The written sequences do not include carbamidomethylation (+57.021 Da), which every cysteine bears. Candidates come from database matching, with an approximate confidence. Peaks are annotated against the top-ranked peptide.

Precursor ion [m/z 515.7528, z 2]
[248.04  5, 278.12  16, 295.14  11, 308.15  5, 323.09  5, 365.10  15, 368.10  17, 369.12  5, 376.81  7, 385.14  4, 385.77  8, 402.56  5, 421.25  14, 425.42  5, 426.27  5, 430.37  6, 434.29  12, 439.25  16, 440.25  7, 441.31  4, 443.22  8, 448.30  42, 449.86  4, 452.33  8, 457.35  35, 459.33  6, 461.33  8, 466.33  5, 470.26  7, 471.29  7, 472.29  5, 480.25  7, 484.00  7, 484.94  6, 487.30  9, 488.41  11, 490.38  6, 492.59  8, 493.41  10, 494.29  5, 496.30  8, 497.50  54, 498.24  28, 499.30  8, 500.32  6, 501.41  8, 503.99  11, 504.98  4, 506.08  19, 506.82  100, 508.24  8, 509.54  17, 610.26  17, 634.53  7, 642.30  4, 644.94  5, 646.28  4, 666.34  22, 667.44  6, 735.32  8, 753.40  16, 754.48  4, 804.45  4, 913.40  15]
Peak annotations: y2 +CV = 278.12, y3 +S = 365.10, y4 +T = 466.33, y6 +SG = 610.26, y9++ +HIL = 487.30, b3 +GHI = 308.15, b4 +L = 421.25, b5 +S = 508.24, b7 +GT = 666.34, b8 +S = 753.40, b9 +C = 913.40, b9++ = 457.35, b8-H2O = 735.32, a5 = 480.25, parent-H2O++ = 506.82, b7 iso1 = 667.44, b8 iso1 = 754.48
Peptide call: GHILSGTSCV - 99%
Mods: only the fixed ones
Calculated monoisotopic mass: 1029.4913 Da
Precursor error: -0.3 ppm
Share of listed intensity explained: 40%
Bond coverage: 8 of 9
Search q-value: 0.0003
Observed mass: 1029.491 Da
Termini: one end was not made by the enzyme

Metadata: Conditions of this sample: run type: standard; material: synthetic tryptic peptide pool. Fragment spectra were generated by CID and measured on Orbitrap Fusion ETD. MS2 resolution: low (0.5 m/z tolerance). Sample: chemically synthesised peptides.